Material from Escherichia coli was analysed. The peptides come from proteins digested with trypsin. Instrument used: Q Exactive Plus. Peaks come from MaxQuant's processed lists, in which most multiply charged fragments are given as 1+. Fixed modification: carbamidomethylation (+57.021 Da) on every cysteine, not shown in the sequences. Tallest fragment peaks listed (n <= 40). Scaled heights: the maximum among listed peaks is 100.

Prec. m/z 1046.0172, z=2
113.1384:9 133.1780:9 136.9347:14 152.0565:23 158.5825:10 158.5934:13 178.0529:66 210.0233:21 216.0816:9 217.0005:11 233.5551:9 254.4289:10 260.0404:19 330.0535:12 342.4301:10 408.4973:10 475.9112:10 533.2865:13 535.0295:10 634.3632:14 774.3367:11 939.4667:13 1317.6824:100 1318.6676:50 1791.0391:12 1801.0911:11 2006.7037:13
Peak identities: y5 at 533.2865, b7 at 774.3367, y13 at 1317.6824
Best hit: MISGQEQPDSGTITLGETVK [possible, 60%]
Measured neutral mass: 2090.020 Da